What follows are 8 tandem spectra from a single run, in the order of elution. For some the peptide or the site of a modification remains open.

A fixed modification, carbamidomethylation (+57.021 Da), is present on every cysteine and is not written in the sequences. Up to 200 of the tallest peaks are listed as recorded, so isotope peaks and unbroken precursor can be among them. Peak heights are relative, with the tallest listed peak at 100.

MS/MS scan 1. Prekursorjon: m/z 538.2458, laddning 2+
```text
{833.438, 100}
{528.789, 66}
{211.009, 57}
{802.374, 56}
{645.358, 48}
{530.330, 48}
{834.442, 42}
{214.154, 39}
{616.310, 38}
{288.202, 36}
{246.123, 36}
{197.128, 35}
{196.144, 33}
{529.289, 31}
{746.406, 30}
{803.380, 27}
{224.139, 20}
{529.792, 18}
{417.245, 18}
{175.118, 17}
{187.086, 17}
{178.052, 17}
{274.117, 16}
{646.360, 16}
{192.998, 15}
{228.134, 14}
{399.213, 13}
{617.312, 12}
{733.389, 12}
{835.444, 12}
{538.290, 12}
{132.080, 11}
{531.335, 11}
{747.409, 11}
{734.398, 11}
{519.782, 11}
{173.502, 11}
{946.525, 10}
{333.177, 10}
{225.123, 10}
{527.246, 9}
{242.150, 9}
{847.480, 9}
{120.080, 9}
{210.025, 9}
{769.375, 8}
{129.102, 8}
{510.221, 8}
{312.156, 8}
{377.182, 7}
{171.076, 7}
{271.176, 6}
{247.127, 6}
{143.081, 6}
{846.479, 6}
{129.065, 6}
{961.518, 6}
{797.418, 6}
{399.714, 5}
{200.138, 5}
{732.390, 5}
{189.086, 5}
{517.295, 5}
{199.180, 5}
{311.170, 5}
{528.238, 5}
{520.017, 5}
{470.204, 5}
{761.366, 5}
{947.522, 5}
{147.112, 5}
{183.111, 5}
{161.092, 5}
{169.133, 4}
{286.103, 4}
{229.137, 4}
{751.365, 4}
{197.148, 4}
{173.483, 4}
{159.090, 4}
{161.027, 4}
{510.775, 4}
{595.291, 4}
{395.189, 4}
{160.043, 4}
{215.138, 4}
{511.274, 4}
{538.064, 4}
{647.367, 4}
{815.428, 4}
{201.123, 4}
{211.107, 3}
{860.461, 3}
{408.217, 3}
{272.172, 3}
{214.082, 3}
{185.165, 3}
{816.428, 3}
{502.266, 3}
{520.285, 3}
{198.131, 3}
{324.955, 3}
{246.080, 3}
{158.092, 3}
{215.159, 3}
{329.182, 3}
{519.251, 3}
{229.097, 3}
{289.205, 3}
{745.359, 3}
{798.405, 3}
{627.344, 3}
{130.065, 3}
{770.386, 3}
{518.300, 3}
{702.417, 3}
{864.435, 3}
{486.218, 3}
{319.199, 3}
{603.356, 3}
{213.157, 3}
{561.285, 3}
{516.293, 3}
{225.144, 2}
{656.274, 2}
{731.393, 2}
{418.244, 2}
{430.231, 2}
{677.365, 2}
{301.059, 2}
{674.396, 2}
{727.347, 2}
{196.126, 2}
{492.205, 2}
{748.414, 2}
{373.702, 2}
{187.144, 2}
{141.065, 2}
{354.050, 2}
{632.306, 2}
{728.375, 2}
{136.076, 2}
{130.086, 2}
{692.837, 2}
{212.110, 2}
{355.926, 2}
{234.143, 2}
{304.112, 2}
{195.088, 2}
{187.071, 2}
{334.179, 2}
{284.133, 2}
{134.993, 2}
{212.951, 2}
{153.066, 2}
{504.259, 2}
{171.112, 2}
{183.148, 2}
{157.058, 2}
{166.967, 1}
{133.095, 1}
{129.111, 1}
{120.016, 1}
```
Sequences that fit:
  SWGEPWGEK | 0.85
Modifications: none; Formula: C50H66N12O15; Species: Mus musculus
Identified fragments: 129.102 y1-H2O | 130.086 y1-NH3 | 147.112 y1 | 159.090 W immonium | 246.123 a2 | 247.127 a2 M+1 | 274.117 b2 | 333.177 y3 | 334.179 y3 M+1 | 486.218 y8-NH3^2 | 519.251 y4 | 616.310 y5 | 617.312 y5 M+1 | 727.347 y6-H2O | 745.359 y6 | 802.374 y7 | 803.380 y7 M+1

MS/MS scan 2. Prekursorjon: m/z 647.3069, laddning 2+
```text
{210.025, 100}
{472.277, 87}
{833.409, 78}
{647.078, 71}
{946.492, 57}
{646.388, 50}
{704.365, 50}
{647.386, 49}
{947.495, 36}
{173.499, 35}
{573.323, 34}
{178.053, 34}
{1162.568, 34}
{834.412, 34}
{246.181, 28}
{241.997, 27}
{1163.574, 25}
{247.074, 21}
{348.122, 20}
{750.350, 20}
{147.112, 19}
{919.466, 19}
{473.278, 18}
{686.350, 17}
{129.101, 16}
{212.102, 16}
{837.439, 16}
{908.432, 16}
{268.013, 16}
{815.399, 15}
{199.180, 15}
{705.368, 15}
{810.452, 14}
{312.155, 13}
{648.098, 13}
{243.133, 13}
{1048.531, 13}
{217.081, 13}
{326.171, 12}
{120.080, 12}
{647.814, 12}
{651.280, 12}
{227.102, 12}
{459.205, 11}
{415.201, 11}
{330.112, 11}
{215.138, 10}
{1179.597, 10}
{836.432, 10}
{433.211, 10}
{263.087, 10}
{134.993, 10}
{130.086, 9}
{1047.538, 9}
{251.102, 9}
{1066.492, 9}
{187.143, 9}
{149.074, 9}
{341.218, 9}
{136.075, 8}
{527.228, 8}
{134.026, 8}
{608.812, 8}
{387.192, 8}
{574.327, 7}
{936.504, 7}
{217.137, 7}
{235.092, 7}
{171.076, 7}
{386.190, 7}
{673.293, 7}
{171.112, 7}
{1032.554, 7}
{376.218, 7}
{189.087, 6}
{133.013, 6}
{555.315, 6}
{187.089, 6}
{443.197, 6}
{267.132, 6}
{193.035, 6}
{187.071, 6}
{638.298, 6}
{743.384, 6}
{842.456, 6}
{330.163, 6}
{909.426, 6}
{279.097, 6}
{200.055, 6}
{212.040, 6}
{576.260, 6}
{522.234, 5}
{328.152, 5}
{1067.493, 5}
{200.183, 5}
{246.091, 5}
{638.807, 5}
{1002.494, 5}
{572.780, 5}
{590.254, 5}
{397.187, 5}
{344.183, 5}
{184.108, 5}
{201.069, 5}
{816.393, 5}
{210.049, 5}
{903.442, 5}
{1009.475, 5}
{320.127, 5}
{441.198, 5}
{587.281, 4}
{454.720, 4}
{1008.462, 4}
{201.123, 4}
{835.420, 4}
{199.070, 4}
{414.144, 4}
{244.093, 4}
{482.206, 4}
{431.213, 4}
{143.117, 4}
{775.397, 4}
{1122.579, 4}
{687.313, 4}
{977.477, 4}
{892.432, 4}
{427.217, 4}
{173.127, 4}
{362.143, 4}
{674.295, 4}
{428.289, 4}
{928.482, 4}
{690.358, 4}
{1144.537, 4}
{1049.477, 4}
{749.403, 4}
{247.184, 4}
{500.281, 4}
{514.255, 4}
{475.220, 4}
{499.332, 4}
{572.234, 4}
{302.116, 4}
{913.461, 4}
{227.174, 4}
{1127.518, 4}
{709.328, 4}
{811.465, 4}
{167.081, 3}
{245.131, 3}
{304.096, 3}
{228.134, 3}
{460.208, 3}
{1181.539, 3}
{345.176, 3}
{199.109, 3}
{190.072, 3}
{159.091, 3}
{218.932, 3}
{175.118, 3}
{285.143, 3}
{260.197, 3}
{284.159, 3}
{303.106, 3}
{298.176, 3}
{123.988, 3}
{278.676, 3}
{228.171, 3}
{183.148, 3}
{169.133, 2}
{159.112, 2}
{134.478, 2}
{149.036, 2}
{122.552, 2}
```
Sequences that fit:
  MN(+0.98)TLEMTPEVK | 0.99
Modifications: deamidation on N2; Formula: C54H92N12O20S2; Species: Mus musculus
Identified fragments: 129.101 y1-H2O | 130.086 y1-NH3 | 147.112 y1 | 228.171 y2-H2O | 246.181 y2 | 247.074 b2 | 247.184 y2 M+1 | 312.155 internal N(+0.98)TL-H2O | 320.127 a3 | 326.171 internal PEV | 328.152 internal TPE | 330.112 b3-H2O | 330.163 internal N(+0.98)TL | 344.183 internal TLE | 348.122 b3 | 427.217 internal TPEV | 443.197 b4-H2O | 459.205 internal N(+0.98)TLE | 460.208 internal N(+0.98)TLE M+1 | 472.277 y4 | 473.278 y4 M+1 | 475.220 internal TLEM | 555.315 y5-H2O | 572.234 b5-H2O | 572.780 y10-H2O^2 | 573.323 y5 | 574.327 y5 M+1 | 590.254 b5 | 638.298 parent-H2O^2 | 686.350 y6-H2O | 704.365 y6 | 705.368 y6 M+1 | 815.399 y7-H2O | 833.409 y7 | 834.412 y7 M+1 | 835.420 y7 M+2 | 928.482 y8-H2O | 946.492 y8 | 947.495 y8 M+1 | 1047.538 y9 | 1162.568 y10 | 1163.574 y10 M+1

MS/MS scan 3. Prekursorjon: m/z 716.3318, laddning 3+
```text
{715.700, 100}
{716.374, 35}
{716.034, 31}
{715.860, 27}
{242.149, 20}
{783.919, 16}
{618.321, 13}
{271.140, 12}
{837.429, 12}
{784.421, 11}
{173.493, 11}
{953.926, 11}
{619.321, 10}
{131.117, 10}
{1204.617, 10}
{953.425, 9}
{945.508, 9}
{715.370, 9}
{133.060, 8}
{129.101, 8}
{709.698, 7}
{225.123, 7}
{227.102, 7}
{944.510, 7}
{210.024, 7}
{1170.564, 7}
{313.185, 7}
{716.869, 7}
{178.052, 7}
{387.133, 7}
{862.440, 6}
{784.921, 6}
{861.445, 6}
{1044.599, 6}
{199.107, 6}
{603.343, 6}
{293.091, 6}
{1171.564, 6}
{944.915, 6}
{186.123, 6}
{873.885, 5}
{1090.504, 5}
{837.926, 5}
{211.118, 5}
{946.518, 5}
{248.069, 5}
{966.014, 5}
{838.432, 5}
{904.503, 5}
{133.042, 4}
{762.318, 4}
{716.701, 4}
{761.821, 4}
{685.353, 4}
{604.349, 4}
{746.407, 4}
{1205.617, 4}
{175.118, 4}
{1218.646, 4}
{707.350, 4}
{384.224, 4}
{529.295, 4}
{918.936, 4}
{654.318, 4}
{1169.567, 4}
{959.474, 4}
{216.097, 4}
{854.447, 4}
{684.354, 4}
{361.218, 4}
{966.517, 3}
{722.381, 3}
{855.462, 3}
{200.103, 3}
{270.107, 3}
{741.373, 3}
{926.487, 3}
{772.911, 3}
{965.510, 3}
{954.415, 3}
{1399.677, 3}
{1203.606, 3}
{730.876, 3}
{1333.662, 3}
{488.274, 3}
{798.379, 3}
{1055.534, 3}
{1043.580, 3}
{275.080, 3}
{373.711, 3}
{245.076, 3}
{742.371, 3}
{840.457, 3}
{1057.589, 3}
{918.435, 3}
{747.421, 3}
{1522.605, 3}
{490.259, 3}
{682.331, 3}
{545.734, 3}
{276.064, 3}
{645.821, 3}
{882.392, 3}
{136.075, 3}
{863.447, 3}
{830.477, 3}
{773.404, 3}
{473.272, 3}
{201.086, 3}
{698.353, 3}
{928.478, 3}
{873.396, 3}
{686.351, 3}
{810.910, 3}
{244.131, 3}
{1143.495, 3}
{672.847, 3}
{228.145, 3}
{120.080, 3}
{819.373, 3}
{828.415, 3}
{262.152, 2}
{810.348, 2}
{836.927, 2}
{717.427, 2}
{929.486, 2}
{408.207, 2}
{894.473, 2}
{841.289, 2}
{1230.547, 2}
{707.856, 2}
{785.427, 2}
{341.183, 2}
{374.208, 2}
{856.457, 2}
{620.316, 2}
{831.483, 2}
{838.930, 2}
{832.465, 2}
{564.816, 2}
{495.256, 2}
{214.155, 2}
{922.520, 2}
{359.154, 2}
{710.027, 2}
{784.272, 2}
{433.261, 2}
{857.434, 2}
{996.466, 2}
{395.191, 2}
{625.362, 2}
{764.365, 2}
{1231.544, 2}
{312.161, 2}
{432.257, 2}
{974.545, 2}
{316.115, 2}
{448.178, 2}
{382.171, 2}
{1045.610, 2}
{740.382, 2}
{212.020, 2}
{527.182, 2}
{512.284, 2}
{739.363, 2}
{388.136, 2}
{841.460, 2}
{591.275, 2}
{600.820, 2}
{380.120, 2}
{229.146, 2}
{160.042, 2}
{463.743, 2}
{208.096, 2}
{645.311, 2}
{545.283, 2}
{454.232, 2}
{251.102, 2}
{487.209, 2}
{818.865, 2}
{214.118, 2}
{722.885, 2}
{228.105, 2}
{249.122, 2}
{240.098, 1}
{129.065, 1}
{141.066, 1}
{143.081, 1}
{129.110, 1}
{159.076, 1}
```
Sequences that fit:
  LQAAQLPDKGHFGPCFSCN | 0.90
Modifications: only the fixed ones; Formula: C93H139N27O28S2; Species: Mus musculus
Identified fragments: 120.080 F immonium | 133.042 C(cam) immonium | 133.060 y1 | 214.155 a2 | 225.123 b2-NH3 | 242.149 b2 | 271.140 internal QAA | 275.080 y2-H2O | 276.064 y2-NH3 | 293.091 y2 | 313.185 b3 | 341.183 internal PDK | 380.120 y3 | 384.224 b4 | 454.232 internal QLPD | 495.256 b5-NH3 | 512.284 b5 | 527.182 y4 | 625.362 b6 | 682.331 internal PDKGHF | 722.381 b14-NH3^2 | 722.885 b14-NH3^2 M+1 | 730.876 b14^2 | 761.821 y13^2 | 762.318 y13^2 M+1 | 784.272 y6 | 810.910 b15^2 | 837.429 b8 | 838.432 b8 M+1 | 841.289 y7 | 873.396 y15-H2O^2 | 873.885 y15-NH3^2 | 882.392 y15^2 | 918.936 b17-H2O^2 | 944.915 y17-NH3^2 | 953.425 y17^2 | 953.926 y17^2 M+1 | 1522.605 y13

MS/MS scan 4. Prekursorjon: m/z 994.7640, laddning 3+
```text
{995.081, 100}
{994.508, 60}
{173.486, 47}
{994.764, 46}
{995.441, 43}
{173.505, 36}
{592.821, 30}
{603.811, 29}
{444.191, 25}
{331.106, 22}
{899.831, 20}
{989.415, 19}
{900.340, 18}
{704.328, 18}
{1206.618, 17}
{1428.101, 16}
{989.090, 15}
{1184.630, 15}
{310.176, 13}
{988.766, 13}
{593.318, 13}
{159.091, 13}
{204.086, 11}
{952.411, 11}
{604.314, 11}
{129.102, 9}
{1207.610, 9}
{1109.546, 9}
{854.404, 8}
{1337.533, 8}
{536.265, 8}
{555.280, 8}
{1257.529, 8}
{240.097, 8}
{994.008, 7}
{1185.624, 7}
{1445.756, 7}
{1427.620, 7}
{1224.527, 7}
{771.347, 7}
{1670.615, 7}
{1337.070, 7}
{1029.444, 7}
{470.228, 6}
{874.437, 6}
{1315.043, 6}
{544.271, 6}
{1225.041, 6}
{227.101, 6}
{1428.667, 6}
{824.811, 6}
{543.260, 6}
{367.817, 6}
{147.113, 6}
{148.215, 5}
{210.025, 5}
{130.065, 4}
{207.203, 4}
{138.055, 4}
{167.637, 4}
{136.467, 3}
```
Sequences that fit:
  KPEDWDEEMDGEWEPPVIQNPEYK, carrying a sodium ion in place of a proton (+21.982 Da) at an undetermined site | 0.40
Identified fragments: 129.102 y1-H2O | 147.113 y1 | 159.091 W immonium | 227.101 b4-NH3^2 | 310.176 y2 | 470.228 b4 | 555.280 y9^2 | 603.811 y10^2 | 604.314 y10^2 M+1 | 771.347 b6 | 854.404 y14^2 | 988.766 parent-H2O^3 | 994.764 parent^3 | 1109.546 y9 | 1206.618 y10 | 1337.070 b22^2 | 1427.620 y23^2

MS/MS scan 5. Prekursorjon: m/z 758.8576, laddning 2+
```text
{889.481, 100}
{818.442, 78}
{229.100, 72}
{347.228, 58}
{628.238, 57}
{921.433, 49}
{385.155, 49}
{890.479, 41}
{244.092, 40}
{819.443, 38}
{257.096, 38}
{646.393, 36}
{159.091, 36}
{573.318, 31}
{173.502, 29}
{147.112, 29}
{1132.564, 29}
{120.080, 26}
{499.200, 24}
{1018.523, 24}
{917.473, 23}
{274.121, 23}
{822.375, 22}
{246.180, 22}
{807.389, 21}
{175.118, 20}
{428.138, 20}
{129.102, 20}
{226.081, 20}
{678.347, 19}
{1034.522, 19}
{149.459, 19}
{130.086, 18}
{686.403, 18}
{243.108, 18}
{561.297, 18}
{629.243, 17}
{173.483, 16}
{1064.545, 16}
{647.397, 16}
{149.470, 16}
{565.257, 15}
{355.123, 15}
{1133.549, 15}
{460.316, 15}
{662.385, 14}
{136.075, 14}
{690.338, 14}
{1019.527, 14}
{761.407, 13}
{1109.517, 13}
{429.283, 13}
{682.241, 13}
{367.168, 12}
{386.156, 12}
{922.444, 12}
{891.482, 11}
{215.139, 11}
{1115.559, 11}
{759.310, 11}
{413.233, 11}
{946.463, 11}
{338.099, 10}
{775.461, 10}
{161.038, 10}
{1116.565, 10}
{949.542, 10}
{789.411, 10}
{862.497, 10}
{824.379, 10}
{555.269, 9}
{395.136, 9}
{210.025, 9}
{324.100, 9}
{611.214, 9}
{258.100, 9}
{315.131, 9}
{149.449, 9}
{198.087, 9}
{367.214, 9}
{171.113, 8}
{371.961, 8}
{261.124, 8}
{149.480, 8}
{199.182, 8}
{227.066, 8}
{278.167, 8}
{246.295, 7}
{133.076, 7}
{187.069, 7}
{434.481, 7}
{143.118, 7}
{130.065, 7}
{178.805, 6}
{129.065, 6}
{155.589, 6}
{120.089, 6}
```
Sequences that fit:
  CIQ(-17.03)NEAGDWLTVK | 0.70
Identified fragments: 129.102 y1-H2O | 130.086 y1-NH3 | 147.112 y1 | 159.091 W immonium | 244.092 internal AGD | 246.180 y2 | 274.121 b2 | 315.131 internal NEA | 347.228 y3 | 355.123 internal Q(-17.03)NE | 385.155 b3 | 386.156 b3 M+1 | 460.316 y4 | 499.200 b4 | 611.214 b5-NH3 | 628.238 b5 | 629.243 b5 M+1 | 646.393 y5 | 647.397 y5 M+1 | 682.241 b6-NH3 | 761.407 y6 | 818.442 y7 | 819.443 y7 M+1 | 889.481 y8 | 890.479 y8 M+1 | 891.482 y8 M+2 | 1018.523 y9 | 1019.527 y9 M+1 | 1115.559 y10-NH3 | 1116.565 y10-NH3 M+1 | 1132.564 y10

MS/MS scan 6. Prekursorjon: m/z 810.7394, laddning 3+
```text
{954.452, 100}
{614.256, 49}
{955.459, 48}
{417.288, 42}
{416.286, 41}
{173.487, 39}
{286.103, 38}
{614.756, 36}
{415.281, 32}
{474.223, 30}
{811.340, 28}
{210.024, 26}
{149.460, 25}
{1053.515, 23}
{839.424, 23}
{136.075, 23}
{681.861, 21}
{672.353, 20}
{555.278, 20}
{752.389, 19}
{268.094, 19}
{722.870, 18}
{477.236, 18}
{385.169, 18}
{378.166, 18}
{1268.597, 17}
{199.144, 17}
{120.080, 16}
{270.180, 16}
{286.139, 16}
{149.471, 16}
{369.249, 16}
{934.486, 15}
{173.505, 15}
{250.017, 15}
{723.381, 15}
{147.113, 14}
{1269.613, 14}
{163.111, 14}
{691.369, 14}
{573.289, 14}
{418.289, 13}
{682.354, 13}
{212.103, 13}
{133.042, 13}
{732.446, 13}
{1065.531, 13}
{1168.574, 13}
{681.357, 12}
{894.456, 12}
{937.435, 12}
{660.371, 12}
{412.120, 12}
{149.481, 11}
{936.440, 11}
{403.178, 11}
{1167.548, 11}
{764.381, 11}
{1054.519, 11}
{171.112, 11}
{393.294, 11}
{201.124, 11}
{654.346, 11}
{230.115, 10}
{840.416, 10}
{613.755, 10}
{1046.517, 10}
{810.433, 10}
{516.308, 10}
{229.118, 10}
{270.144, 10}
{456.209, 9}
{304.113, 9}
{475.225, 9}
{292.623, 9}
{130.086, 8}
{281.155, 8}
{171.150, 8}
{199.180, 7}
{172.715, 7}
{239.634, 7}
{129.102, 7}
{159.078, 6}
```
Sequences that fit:
  DSTVAVVVYDITNVN(+0.98)SFQQTTK | 0.98
Modifications: deamidation on N15; Formula: C106H168N26O39; Species: Mus musculus
Identified fragments: 120.080 F immonium | 129.102 y1-H2O | 130.086 y1-NH3 | 136.075 Y immonium | 147.113 y1 | 270.180 internal VAV | 286.103 b3-H2O | 304.113 b3 | 369.249 internal VAVV | 378.166 internal VYD | 385.169 b4-H2O | 403.178 b4 | 456.209 b5-H2O | 474.223 b5 | 475.225 b5 M+1 | 477.236 internal VVYD | 555.278 b6-H2O | 573.289 b6 | 654.346 b7-H2O | 672.353 b7 | 682.354 y12-H2O^2 | 752.389 y6 | 839.424 y7 | 934.486 b9 | 936.440 y8-H2O | 937.435 y8-NH3 | 954.452 y8 | 955.459 y8 M+1 | 1053.515 y9 | 1054.519 y9 M+1 | 1167.548 y10 | 1268.597 y11

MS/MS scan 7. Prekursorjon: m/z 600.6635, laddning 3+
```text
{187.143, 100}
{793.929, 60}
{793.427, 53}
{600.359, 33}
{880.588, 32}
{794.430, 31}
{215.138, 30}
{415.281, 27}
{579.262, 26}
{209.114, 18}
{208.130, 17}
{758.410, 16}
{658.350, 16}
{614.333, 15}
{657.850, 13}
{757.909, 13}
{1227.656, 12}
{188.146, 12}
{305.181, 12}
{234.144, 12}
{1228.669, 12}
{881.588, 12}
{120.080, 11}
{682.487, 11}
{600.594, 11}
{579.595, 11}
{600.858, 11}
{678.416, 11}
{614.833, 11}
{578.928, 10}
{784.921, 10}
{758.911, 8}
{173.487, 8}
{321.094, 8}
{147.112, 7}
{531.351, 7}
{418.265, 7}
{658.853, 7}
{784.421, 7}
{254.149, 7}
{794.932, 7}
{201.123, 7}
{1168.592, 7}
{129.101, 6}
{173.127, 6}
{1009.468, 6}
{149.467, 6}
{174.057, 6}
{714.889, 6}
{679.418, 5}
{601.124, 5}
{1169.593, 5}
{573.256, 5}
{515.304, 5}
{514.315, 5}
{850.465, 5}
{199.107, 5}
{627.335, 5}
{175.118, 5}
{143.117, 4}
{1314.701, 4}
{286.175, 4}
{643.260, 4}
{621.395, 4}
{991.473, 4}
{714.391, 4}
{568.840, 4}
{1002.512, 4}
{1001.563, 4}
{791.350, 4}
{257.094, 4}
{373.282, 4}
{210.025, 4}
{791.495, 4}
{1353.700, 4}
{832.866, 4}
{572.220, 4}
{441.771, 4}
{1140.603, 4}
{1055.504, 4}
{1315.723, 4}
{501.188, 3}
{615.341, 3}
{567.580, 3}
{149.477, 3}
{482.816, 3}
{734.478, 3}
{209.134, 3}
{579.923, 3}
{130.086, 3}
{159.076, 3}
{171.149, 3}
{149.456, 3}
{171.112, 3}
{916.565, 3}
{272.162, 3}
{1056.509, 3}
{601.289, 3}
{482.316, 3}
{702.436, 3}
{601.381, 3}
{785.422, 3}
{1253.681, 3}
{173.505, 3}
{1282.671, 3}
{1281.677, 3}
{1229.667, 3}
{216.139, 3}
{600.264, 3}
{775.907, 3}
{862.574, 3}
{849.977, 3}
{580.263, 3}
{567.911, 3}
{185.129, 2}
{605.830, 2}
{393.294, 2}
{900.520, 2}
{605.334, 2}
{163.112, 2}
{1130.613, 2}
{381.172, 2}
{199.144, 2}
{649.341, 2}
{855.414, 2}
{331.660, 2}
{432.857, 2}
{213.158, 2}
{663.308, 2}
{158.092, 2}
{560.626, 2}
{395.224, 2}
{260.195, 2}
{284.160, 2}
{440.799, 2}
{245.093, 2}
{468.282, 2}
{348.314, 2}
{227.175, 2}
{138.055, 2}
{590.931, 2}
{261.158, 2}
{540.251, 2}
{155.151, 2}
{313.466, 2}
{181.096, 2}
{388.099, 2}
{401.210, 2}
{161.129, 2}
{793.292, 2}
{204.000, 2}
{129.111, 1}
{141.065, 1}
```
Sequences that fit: unassigned

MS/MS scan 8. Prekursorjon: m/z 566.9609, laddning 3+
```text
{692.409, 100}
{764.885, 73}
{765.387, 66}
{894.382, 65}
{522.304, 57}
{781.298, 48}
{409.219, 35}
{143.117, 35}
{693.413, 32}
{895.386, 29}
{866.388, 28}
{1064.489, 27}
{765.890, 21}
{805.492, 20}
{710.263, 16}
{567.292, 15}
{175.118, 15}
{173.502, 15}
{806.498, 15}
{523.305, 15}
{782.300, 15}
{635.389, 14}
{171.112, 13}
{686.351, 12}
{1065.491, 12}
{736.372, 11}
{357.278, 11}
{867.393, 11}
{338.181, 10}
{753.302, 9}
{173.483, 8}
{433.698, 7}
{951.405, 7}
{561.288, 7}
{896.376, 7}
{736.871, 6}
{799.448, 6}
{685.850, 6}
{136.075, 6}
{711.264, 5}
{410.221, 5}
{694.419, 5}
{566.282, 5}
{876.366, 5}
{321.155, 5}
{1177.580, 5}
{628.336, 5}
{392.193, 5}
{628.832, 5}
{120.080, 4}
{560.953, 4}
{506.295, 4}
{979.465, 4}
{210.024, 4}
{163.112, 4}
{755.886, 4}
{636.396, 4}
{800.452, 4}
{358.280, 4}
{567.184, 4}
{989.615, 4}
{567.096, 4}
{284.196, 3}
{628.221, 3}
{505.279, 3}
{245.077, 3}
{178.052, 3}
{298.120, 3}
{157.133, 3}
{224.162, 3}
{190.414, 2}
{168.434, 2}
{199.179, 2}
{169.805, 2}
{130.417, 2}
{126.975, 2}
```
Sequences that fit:
  GLGTDEDAIIGILAYR and a sodium ion in place of a proton (+21.982 Da), position not fixed by the fragments | 0.90
Species: Mus musculus
Identified fragments: 136.075 Y immonium | 143.117 a2 | 171.112 b2 | 175.118 y1 | 284.196 internal IIG | 321.155 y2-NH3 | 338.181 y2 | 392.193 y3-NH3 | 409.219 y3 | 410.221 y3 M+1 | 505.279 y4-NH3 | 522.304 y4 | 523.305 y4 M+1 | 560.953 parent-H2O^3 | 561.288 parent-NH3^3 | 628.336 y11^2 | 635.389 y5 | 636.396 y5 M+1 | 685.850 y12^2 | 692.409 y6 | 693.413 y6 M+1 | 694.419 y6 M+2 | 710.263 b7 | 711.264 b7 M+1 | 736.372 y13^2 | 736.871 y13^2 M+1 | 753.302 a8 | 755.886 y14-H2O^2 | 764.885 y14^2 | 765.387 y14^2 M+1 | 765.890 y14^2 M+2 | 781.298 b8 | 782.300 b8 M+1 | 805.492 y7 | 806.498 y7 M+1 | 866.388 a9 | 867.393 a9 M+1 | 876.366 b9-H2O | 894.382 b9 | 895.386 b9 M+1 | 989.615 y9 | 1064.489 b11 | 1065.491 b11 M+1 | 1177.580 b12

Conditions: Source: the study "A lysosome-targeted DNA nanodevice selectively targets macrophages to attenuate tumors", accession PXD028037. The biological source of the sample is Mus musculus. The study asks why tumor-associated macrophages cross-present antigens poorly, linking this to hyperactive lysosomal cysteine protease activity, and tests a lysosome-targeted DNA nanodevice (E64-DNA) that inhibits these proteases in mouse tumor models. Proteomics compared whole-cell lysates of M1 and M2 bone marrow-derived macrophages and sorted M1-like and M2-like tumor-associated macrophages. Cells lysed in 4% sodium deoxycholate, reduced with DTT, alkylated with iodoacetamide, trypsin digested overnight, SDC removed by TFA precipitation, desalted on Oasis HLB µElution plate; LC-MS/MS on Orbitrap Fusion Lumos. The digest was prepared with trypsin. MS/MS on Orbitrap Fusion Lumos, fragmentation by HCD.